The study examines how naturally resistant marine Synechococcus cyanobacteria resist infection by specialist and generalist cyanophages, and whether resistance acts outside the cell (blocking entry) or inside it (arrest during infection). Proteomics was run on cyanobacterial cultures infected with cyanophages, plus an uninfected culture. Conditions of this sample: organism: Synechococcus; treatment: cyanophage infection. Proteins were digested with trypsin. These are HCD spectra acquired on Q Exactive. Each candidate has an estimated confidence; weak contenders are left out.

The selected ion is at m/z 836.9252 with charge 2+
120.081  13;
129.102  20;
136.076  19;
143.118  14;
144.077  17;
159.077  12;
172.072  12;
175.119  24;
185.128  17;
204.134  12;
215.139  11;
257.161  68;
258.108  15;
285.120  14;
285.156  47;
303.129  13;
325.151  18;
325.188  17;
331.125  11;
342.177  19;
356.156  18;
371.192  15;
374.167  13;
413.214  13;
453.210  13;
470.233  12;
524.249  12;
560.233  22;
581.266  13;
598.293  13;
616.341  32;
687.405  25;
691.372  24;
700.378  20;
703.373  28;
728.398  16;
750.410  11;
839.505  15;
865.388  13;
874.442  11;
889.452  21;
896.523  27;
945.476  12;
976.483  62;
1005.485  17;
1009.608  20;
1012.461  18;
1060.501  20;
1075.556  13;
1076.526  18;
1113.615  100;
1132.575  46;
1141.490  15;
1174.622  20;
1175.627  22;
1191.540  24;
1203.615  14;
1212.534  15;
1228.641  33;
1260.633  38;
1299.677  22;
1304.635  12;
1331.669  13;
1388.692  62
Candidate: (+57.02)-NLGAGAGVSWSPSSGLR
Conf.: 50%
Other contenders: none
Observed mass: 1671.836 Da
Fragment assignments: a1 (144.077), b1 (172.072), y1 (175.119), a2 (257.161), b2 (285.156), b3-NH3 (325.151), b3 (342.177), b4 (413.214), b5-NH3 (453.210), b5 (470.233), b6-NH3 (524.249), b7-NH3 (581.266), b7 (598.293), y6 (616.341), y7 (703.373), y8 (889.452), y9 (976.483), y10 (1075.556), y11 (1132.575), y12 (1203.615), y13 (1260.633), y14 (1331.669), y15 (1388.692)